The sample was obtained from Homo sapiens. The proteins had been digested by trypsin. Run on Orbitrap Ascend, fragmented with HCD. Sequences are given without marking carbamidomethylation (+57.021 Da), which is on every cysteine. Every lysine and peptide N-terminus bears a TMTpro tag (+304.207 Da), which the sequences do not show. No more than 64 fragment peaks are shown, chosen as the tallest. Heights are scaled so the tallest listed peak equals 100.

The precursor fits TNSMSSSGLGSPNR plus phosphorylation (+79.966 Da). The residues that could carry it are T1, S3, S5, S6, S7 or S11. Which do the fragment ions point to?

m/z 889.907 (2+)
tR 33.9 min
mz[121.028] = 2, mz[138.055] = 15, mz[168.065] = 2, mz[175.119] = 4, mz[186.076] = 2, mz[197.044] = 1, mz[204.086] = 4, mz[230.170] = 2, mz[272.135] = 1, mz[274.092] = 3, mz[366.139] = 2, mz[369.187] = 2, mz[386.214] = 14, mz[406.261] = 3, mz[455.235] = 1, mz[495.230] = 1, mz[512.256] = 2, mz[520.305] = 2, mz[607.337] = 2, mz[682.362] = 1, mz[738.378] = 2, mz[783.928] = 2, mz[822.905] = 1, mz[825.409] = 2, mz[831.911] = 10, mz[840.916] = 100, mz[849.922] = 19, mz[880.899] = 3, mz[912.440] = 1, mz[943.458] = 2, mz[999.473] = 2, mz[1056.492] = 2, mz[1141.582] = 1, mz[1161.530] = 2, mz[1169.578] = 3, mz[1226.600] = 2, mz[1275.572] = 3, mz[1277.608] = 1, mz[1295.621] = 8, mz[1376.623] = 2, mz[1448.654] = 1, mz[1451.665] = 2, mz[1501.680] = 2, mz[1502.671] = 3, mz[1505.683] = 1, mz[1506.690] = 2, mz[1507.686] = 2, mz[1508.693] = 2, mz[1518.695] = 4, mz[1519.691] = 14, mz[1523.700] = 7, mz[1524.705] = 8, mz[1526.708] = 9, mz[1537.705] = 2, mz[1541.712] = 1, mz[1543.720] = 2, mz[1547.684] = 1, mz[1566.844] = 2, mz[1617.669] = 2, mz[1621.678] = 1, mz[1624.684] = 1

The evidence from b7 at 999.473, b8 at 1056.492 and b9 at 1169.578 fits S11 and not S7. b7 at 999.473, b8 at 1056.492 and b9 at 1169.578 can be matched with the modification on S11, but not with it on S6. Ion evidence (b7 at 999.473, b8 at 1056.492 and b9 at 1169.578) fits S11, not S5. The answer is S11, corresponding to TNSMSSSGLGS(+79.97)PNR.

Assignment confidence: confident, 99%
Labelled peaks: y1 +R 175.12; y3 +PN 386.21; b1 +T 406.26; b2 +N 520.31; b3 +S 607.34; b4 +M 738.38; b5 +S 825.41; b6 +S 912.44; b7 +S 999.47; b8 +G 1056.49; b9 +L 1169.58; b10 +G 1226.60; y2-NH3 272.14; y3-NH3 369.19; y4-H3PO4 455.24; y5-H3PO4 512.26; y7-H3PO4 682.36; y10-H3PO4 943.46; y12-H3PO4 1161.53; y13-H3PO4 1275.57; b11-H3PO4 1295.62; a9 1141.58; p-H3PO4++ 840.92; p-H2O++ 880.90